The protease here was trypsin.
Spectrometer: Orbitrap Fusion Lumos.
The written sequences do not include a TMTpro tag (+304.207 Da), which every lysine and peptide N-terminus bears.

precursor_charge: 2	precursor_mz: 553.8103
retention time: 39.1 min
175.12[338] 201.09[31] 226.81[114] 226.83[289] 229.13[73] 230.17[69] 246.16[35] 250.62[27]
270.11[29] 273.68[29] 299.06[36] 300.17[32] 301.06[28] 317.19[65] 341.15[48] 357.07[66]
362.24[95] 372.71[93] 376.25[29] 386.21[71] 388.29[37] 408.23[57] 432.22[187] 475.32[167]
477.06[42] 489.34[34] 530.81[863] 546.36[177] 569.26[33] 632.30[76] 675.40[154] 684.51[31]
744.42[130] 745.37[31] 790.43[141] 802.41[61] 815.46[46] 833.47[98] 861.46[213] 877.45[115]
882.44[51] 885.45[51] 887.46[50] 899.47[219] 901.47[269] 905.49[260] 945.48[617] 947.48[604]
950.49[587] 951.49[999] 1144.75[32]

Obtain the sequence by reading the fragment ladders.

Precursor (2+) at m/z 553.8103: neutral mass 1105.606 Da.

y ladder as read from the C-terminus, with water plus a proton (19.018) as the base:
y1 175.12: +156.10 = R
y2 246.16: +71.04 = A
y3 317.19: +71.03 = A
y4 432.22: +115.03 = possibly D
y6 632.30: +200.08 = perhaps A + E, or C + P (order unknown)
Difference between MH+ and the last y ion: 474.31 = perhaps A + V, or G + L/I, after taking off the terminal +304.21 (order unknown)

b ions in order from the N-terminus, measured from a proton (1.007):
b1 362.24: +361.23 = G with the terminal +304.21
b2 475.32: +113.08 = L/I
b3 546.36: +71.04 = A
b4 675.40: +129.04 = E
b5 790.43: +115.03 = possibly D
b6 861.46: +71.03 = A
Last b ion to MH+ minus water: 227.14 = perhaps A + R, or L/I + N, or Q + V (order unknown)

That gives GLAE(115.03 Da)AAR; these steps do not settle the rest. Mass does not tell L from I, so L stands for either.

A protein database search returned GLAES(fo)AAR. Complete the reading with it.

- S(fo): calculated 115.027, observed 115.03
The whole peptide comes to 1105.605 Da, against 1105.606 measured.

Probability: 90%
Fragment assignments: y1 at 175.12, b6 at 861.46, y4 at 432.22, b3 at 546.36, b2 at 475.32, b4 at 675.40, b5 at 790.43, a6 at 833.47, b1 at 362.24, y6 at 632.30, y2-NH3 at 229.13, y3 at 317.19, y2 at 246.16, y3-NH3 at 300.17